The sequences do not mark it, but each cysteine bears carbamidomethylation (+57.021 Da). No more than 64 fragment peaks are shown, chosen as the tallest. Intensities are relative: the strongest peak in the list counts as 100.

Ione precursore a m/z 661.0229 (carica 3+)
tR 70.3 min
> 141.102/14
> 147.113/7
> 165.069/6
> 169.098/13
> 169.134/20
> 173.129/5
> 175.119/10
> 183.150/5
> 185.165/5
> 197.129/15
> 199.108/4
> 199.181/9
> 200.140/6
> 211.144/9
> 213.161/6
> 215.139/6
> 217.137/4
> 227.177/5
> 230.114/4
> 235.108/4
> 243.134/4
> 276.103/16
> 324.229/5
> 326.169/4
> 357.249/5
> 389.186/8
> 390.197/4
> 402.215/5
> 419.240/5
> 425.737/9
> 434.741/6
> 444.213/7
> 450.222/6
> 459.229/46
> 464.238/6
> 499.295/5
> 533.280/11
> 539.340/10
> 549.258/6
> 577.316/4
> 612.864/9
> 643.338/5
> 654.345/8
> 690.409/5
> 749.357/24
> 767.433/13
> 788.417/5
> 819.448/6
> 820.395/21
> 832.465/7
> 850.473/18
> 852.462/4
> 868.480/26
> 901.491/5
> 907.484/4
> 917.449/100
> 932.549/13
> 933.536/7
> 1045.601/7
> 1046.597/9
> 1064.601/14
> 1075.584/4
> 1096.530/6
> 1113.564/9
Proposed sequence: AKEDPLLTPVPASENPFR
Reliability: 0.99
Not ruled out: -
Chemical formula: C89H141N23O28
Calculated monoisotopic mass: 1980.0316 Da
Error: +7.7 ppm
Bonds covered: 11 of 17
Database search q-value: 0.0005
Neutral mass: 1980.047 Da
Peptide ends: one end was not made by the enzyme
Stretches of unproven order: A1-K2, E3-D4, P5-L6, P9-V10, S13-E14, P16-F17
Fragment matches:
int(PA-CO): 141.10
int(PA): 169.10
int(PV-CO): 169.13
y1: 175.12
int(PL-CO): 183.15
int(PV): 197.13
int(TP): 199.11
int(LL-CO): 199.18
b2: 200.14
int(PL): 211.14
int(LT): 215.14
int(LL): 227.18
int(PLL): 324.23
int(DPL): 326.17
y3-NH3: 402.22
y3: 419.24
b8-H2O 2+: 425.74
b8 2+: 434.74
b4: 444.21
y8-H2O 2+: 450.22
y8 2+: 459.23
y4: 533.28
b6: 654.35
y6: 749.36
b7: 767.43
y7: 820.40
b8-H2O: 850.47
b8: 868.48
y8: 917.45
b10-H2O: 1046.60
b10: 1064.60
y10-NH3: 1096.53
y10: 1113.56

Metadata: The sample is from Mus musculus. The sample: material: brain tryptic digest; dose: 100 ng peptide injected. Digestion was done with trypsin. Spectra were recorded on Q Exactive using HCD fragmentation.